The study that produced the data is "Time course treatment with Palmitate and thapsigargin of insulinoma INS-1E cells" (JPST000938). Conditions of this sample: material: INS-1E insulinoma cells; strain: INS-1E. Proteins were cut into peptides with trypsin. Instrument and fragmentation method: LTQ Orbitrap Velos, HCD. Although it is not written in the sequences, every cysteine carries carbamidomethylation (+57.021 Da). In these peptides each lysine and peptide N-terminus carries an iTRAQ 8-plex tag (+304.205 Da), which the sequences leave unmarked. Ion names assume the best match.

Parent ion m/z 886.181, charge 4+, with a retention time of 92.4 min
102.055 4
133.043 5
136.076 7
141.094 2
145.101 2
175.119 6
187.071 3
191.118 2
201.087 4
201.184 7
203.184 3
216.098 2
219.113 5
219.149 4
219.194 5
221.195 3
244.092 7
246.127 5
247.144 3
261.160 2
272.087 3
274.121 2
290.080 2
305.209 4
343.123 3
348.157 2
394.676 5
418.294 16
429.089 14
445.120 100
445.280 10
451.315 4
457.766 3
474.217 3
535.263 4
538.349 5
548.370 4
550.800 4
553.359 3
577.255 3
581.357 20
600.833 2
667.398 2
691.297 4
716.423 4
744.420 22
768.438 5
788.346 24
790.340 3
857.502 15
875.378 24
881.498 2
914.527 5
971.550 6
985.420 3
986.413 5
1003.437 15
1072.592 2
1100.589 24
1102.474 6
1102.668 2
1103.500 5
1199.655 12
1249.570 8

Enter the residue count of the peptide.
28 residues.

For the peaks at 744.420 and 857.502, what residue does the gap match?
Subtraction gives 113.082, which matches the residue mass of leucine or isoleucine (L/I) (113.084).

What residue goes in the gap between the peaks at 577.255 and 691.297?
Measured gap 114.042 versus residue mass 114.043: a match to asparagine (N).

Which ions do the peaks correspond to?
175.12 y1 +R; 577.26 y4 +CNQ; 691.30 y5 +N; 788.35 y6 +P; 394.68 y6++; 875.38 y7 +S; 1003.44 y8 +Q; 1249.57 y10 +FV; 418.29 b1 +L; 581.36 b2 +Y; 744.42 b3 +Y; 857.50 b4 +I; 914.53 b5 +G; 971.55 b6 +G; 1100.59 b7 +E; 1199.66 b8 +V; 985.42 y8-H2O; 986.41 y8-NH3; 553.36 a2; 716.42 a3; 1072.59 a7; 187.07 int GE; 191.12 int FA-CO; 201.09 int AE; 216.10 int QS; 219.11 int FA; 219.15 int VF-CO; 244.09 int GGE; 246.13 int CL-CO; 247.14 int VF; 261.16 int IF; 274.12 int CL; 290.08 int EC; 348.16 int FAE; 102.06 E immonium; 133.04 C(cam) immonium; 136.08 Y immonium; 305.21 cleaved tag

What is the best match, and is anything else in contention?
LYYIGGEVFAECLSDSAIFVQSPNCNQR
Probability: 0.99

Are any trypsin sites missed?
No missed sites.